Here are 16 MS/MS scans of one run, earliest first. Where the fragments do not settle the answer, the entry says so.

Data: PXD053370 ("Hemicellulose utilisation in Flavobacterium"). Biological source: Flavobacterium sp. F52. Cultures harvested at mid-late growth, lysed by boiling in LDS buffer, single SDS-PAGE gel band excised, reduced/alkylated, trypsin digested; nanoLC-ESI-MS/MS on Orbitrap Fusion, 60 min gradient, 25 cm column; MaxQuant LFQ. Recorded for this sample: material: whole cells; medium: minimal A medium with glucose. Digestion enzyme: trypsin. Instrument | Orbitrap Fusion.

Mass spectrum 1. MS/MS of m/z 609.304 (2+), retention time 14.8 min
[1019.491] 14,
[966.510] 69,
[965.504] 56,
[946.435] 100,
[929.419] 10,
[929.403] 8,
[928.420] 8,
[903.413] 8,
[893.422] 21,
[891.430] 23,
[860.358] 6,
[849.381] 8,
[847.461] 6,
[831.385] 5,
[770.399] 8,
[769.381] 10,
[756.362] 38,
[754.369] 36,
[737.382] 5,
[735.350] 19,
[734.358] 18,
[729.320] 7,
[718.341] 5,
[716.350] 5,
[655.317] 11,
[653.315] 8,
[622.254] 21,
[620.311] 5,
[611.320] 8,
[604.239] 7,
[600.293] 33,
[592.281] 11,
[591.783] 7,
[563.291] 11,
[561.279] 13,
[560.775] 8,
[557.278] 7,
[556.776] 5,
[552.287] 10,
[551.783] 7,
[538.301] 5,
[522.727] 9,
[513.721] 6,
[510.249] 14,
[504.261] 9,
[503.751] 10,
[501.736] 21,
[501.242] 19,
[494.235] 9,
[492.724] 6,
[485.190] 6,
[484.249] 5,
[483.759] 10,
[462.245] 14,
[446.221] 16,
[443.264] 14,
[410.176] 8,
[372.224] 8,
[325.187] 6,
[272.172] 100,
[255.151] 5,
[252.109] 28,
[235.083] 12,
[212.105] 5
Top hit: NHPVYYAGPAK picked at isotope +1 [0.30] or something unlisted [0.70]
Peak assignments: {"y(9) M+1": 966.510, "y(9)": 965.504, "precursor-NH3^2": 600.293, "b(2)": 252.109, "y(5)": 443.264, "b(2)-NH3": 235.083, "y(7)": 769.381, "y(10)^2 M+1": 552.287, "y(4)": 372.224, "y(10)^2": 551.783}
Another precursor seems to contribute: SIQHTDYISR/2 at m/z 610.30, with y(4) 538.301, y(6) 754.369, y(7) 891.430, y(8) 1019.491

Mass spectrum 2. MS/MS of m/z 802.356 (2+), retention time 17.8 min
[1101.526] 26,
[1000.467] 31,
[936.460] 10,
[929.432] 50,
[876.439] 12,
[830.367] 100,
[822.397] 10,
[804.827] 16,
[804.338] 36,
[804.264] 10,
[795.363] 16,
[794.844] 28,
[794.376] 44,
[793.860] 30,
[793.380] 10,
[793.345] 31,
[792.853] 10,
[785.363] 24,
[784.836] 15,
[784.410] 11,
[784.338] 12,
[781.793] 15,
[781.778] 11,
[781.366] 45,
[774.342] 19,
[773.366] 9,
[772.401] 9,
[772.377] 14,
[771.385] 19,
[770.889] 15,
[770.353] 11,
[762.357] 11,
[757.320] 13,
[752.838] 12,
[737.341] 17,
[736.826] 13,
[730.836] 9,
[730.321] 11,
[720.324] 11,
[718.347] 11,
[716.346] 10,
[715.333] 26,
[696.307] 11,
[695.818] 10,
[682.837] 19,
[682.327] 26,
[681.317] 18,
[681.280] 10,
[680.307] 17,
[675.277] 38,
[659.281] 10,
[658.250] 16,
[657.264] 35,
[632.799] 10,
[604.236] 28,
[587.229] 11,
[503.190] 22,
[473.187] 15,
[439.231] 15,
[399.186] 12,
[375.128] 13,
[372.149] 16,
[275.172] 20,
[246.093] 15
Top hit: unassigned

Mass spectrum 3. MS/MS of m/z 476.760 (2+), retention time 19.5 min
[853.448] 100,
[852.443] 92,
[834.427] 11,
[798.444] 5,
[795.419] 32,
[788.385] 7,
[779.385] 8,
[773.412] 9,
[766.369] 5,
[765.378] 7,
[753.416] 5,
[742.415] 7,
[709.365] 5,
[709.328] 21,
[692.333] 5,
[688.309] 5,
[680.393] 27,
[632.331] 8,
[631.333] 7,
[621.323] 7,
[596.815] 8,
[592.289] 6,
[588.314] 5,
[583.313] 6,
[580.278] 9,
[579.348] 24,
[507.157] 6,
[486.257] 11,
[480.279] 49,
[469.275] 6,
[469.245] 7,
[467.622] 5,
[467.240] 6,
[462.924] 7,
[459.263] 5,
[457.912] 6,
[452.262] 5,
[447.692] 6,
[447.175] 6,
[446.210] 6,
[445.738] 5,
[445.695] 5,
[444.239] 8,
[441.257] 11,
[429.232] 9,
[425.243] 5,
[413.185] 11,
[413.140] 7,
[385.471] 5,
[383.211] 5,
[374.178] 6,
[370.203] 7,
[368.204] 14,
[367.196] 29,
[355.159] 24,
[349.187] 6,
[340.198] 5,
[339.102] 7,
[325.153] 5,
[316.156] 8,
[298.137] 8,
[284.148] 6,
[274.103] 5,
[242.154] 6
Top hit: VGDTVLYGK picked at isotope +1 [0.90]
Modified residues: none | Bonds covered: 6 of 8 | Residues whose order the peaks leave open: Y7-K9
Peak assignments: {"y(8) M+1": 853.448, "y(8)": 852.443, "y(4)": 480.279, "y(7)": 795.419, "y(3)": 367.196, "y(6)": 680.393, "b(4)-H2O": 355.159, "y(5)": 579.348, "y(8)-H2O": 834.427, "DTVL internal": 429.232, "y(3)-H2O": 349.187, "GDT internal": 274.103}

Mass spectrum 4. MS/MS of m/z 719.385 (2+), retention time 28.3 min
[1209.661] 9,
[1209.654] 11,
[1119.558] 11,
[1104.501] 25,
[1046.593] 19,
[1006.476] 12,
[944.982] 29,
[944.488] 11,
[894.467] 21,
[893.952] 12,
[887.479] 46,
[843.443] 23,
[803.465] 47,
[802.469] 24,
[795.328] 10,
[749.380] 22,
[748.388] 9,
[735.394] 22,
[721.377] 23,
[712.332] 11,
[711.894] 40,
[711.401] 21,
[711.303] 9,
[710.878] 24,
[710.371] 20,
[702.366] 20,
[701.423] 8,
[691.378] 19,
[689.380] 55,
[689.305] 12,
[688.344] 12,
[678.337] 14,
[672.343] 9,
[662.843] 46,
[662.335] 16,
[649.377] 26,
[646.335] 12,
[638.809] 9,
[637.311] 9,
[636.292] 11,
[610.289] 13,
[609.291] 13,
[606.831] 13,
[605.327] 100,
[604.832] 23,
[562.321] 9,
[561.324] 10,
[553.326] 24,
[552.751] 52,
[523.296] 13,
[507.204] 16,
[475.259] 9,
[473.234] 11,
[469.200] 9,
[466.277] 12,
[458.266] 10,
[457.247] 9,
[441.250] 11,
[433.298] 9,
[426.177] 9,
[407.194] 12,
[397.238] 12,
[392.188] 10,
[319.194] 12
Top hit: LDYDKIQEIATK picked at isotope +1 [0.90]
Modified residues: none | Bonds covered: 8 of 11 | Residues whose order the peaks leave open: E8-I9, A10-K12
Peak assignments: {"y(6)": 689.380, "y(11)^2 M+1": 662.843, "y(7)": 802.469, "precursor-NH3^2 M+1": 710.878, "y(10)^2": 604.832, "precursor-NH3^2": 710.371, "y(11)^2": 662.335, "b(4)": 507.204, "y(9)^2": 523.296, "y(3)": 319.194, "b(3)": 392.188, "y(5)": 561.324, "y(6)-NH3": 672.343, "b(6)": 748.388, "b(11)-NH3^2": 637.311}

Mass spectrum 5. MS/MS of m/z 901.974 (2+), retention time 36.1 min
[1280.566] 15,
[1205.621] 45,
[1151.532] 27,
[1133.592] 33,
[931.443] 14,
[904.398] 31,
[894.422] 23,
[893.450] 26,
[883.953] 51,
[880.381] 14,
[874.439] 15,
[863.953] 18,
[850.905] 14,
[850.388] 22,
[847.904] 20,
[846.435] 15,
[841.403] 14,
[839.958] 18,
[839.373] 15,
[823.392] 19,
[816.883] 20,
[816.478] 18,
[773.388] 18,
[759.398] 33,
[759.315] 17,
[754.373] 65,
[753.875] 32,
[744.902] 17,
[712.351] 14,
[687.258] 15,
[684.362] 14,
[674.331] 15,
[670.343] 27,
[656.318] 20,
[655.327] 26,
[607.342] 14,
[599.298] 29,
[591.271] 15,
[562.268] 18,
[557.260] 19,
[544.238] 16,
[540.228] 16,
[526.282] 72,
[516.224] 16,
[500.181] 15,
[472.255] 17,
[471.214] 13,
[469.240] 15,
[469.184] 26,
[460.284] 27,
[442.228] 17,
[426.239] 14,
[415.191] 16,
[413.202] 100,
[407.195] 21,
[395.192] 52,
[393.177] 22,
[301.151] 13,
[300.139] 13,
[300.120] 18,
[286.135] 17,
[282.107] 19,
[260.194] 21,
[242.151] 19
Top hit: not identified

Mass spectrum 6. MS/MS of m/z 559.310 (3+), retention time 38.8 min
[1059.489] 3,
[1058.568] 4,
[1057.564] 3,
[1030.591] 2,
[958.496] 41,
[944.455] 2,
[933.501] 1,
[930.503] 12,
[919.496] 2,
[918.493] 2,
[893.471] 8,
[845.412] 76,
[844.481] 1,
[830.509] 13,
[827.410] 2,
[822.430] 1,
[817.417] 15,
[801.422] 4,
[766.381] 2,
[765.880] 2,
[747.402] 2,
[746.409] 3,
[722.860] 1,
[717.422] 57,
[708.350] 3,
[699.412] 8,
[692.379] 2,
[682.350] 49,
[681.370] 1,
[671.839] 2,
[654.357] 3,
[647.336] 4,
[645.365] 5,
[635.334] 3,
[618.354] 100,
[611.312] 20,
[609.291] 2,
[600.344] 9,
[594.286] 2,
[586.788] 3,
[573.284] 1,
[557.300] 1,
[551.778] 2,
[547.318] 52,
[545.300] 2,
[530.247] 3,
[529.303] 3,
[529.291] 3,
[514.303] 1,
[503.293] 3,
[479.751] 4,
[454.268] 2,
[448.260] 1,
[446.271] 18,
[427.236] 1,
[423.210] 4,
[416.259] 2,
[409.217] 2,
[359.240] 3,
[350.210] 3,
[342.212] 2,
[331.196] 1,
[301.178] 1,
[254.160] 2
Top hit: no peptide assigned
A peptide near this m/z would explain some peaks: RPELDAYLVATSIAR/3 at m/z 558.97, with b(2) 254.160, y(3) 359.240, y(4) 446.271, y(5) 547.318, b(5) 611.312, y(6) 618.354, b(6) 682.350, y(7) 717.422, y(8) 830.509, b(7) 845.412, b(8) 958.496, b(9) 1057.564

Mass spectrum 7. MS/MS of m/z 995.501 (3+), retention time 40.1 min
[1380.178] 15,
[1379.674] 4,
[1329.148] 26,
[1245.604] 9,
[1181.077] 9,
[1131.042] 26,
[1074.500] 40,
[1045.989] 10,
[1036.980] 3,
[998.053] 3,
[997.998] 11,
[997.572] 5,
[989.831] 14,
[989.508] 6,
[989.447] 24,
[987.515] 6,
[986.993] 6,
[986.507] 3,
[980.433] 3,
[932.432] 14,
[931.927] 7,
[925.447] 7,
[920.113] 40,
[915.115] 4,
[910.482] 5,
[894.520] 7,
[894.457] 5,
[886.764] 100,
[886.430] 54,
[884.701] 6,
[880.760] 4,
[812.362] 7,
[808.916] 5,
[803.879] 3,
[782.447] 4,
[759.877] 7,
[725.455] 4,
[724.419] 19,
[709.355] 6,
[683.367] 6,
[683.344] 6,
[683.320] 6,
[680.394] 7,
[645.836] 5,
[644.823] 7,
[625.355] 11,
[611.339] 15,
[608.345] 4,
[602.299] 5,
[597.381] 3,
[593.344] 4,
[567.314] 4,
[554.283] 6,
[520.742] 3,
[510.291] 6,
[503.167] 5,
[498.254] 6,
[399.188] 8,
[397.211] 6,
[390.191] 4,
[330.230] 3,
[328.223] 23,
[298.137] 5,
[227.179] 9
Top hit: not identified
A peptide near this m/z would explain some peaks: LITPAEVIGINGAEHVESLDIEENGAHR/3 at m/z 995.17, with b(3) 328.223, y(5) 554.283, b(6) 625.355, y(6) 683.320, b(7) 724.419, y(7) 812.362, y(8) 925.447

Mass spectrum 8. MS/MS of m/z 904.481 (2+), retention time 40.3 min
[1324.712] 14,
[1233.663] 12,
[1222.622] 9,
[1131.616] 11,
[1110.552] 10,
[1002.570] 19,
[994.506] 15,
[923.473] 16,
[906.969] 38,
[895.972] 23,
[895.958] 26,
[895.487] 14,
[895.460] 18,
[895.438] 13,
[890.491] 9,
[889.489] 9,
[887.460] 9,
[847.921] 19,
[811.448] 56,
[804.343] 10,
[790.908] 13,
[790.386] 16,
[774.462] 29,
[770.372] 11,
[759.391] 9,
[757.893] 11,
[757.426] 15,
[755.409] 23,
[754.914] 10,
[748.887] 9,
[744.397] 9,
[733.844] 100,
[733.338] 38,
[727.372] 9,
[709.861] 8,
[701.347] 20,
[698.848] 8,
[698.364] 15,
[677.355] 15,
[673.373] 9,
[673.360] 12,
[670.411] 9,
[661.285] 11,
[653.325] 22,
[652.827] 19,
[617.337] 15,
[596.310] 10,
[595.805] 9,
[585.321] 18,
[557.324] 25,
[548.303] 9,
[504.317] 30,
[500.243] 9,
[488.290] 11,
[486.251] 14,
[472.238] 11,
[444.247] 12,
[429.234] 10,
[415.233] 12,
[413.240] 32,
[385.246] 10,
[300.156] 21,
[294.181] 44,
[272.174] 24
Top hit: no confident match

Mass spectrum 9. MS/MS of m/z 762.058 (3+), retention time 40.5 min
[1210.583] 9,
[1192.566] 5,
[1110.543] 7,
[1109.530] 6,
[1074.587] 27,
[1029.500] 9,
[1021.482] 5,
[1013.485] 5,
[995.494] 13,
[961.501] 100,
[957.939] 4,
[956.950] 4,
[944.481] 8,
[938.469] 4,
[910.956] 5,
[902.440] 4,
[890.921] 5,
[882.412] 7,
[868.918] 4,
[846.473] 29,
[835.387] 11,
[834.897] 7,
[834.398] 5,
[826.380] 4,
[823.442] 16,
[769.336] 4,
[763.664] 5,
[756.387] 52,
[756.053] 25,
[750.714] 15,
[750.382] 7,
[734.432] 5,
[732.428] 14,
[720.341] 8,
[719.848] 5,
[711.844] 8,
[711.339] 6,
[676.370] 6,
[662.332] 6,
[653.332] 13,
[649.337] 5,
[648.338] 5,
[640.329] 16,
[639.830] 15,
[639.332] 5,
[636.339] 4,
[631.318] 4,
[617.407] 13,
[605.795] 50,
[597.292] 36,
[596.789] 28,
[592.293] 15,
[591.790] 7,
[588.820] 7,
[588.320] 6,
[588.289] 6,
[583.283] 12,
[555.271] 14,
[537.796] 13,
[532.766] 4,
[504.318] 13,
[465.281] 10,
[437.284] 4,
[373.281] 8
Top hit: no reliable match

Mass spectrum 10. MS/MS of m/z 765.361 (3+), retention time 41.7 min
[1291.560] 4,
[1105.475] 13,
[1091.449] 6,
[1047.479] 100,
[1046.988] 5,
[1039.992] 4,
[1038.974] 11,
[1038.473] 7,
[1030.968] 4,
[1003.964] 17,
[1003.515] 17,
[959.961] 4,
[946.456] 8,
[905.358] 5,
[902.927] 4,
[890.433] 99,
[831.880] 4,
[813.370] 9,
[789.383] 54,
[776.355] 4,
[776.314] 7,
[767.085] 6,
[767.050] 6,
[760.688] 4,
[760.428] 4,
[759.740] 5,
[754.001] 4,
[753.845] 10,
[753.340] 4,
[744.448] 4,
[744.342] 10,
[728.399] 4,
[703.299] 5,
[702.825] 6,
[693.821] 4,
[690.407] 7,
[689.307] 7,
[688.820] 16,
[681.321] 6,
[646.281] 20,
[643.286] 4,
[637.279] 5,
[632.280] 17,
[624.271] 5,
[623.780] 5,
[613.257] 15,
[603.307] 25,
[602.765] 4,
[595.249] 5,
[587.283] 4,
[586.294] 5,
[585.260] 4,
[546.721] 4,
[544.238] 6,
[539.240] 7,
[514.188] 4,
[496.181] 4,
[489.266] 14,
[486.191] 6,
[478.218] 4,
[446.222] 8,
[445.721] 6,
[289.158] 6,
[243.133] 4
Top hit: no peptide assigned

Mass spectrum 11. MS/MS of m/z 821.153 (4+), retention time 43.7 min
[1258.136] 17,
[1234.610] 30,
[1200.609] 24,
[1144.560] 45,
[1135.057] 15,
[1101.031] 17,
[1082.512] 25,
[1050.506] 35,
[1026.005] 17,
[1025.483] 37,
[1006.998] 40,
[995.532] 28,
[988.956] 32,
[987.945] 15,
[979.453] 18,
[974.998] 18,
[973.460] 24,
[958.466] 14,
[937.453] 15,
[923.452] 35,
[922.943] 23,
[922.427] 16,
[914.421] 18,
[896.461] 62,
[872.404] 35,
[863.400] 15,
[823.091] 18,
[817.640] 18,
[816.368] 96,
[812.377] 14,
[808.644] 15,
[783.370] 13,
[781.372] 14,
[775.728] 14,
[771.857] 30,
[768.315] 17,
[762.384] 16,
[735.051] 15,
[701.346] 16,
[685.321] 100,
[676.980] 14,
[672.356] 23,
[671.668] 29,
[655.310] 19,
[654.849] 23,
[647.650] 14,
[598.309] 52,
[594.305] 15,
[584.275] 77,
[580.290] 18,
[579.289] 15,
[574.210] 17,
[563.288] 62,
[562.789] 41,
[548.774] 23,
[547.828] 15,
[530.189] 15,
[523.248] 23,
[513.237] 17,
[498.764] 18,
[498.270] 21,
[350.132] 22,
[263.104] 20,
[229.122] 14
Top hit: unknown

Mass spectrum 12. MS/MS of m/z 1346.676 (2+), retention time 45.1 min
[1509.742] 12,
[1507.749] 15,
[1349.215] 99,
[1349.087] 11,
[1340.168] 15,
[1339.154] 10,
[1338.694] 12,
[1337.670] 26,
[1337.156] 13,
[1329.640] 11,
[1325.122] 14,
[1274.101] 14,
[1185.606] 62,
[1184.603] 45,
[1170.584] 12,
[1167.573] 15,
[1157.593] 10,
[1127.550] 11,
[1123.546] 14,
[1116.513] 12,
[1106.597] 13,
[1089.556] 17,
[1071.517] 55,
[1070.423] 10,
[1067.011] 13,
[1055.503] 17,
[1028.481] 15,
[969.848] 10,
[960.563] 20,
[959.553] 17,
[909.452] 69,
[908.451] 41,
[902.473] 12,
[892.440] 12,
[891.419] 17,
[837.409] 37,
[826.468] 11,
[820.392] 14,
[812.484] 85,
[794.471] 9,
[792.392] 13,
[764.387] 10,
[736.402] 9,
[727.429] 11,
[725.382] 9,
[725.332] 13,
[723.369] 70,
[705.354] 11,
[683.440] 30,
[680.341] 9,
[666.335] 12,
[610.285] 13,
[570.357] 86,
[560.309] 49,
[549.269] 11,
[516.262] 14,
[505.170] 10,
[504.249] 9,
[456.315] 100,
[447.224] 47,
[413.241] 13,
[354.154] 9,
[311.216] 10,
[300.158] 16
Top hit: unidentified
A peptide near this m/z would explain some peaks: FIDALYNAYIGSDASMFEINPVLK/2 at m/z 1346.17, with b(4) 447.224, y(4) 456.315, b(5) 560.309, y(5) 570.357, b(6) 723.369, y(7) 812.484, b(7) 837.409, b(8) 908.451, y(8) 959.553, b(9) 1071.517, b(10) 1184.603, y(14) 1507.749

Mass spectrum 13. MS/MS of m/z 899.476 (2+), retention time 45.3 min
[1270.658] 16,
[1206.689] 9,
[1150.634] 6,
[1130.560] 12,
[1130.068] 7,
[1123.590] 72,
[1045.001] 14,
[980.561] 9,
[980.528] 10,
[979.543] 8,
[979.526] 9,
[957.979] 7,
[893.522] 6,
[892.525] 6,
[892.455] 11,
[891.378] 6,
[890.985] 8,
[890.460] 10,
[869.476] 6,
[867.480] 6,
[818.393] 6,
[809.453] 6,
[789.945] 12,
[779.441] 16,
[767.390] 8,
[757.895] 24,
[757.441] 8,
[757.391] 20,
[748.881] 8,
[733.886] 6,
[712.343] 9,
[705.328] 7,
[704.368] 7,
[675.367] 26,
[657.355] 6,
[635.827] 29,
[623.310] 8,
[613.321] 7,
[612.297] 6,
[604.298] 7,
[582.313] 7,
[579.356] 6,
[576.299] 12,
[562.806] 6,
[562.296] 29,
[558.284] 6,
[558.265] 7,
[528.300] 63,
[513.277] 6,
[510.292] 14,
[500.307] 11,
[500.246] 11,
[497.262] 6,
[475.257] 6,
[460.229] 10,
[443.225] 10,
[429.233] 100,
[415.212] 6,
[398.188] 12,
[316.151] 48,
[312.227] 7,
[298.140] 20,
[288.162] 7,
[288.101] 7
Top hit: unknown

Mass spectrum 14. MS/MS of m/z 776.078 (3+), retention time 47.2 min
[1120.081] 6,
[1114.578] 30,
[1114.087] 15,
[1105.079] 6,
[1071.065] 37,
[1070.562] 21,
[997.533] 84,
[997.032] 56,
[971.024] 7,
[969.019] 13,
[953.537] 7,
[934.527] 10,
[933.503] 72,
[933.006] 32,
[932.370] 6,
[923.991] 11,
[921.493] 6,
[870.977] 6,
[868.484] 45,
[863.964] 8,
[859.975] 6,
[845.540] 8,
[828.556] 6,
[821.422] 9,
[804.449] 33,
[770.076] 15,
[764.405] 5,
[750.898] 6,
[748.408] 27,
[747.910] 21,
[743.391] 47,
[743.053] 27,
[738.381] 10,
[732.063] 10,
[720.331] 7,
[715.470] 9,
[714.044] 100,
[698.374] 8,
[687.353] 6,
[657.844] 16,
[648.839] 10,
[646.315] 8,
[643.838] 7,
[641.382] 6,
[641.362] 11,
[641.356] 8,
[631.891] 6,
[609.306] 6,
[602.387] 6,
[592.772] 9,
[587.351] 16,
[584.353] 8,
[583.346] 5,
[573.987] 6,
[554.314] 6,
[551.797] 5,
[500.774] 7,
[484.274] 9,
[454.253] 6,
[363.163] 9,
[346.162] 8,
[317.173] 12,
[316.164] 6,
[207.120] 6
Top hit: unidentified

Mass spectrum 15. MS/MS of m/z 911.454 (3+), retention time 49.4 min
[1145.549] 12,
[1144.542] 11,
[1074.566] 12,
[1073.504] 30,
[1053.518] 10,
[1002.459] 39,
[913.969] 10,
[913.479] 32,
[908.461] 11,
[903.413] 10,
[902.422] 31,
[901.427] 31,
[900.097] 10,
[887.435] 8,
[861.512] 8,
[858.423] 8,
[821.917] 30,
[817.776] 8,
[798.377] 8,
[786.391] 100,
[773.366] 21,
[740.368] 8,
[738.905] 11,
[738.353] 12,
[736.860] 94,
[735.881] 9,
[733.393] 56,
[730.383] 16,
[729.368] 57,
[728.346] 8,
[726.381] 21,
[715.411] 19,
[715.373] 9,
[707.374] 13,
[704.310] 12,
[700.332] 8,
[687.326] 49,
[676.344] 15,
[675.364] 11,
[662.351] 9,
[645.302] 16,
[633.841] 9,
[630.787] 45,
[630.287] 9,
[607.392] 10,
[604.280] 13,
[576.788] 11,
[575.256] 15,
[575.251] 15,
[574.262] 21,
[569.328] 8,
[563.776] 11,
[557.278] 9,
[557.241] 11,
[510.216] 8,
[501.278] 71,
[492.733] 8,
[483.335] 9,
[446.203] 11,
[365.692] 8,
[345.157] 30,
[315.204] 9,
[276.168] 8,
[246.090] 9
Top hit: no peptide assigned

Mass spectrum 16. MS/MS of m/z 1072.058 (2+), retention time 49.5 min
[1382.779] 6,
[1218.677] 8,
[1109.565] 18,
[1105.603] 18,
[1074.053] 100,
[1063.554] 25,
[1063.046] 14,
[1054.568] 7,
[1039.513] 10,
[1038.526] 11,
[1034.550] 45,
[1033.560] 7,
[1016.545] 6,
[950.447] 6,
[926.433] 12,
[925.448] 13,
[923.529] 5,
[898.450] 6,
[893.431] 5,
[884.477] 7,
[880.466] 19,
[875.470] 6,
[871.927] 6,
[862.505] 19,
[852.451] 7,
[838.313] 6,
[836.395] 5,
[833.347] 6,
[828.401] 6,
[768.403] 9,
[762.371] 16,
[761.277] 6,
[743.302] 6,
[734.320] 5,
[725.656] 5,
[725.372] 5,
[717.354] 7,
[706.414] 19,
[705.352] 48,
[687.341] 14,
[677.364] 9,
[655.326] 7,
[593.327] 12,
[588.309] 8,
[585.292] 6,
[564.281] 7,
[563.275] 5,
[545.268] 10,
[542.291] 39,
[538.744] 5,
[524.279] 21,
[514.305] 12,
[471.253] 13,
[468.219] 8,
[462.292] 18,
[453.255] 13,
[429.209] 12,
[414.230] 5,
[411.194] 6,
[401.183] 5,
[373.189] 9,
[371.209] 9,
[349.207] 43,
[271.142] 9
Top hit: no peptide assigned
A peptide near this m/z would explain some peaks: GAAASALYGYLAGNGVLMITTK/2 at m/z 1071.56, with b(4) 271.142, y(3) 349.207, b(6) 429.209, y(4) 462.292, b(7) 542.291, b(8) 705.352, y(6) 706.414, y(8) 862.505, b(10) 925.448, b(11) 1038.526, b(12) 1109.565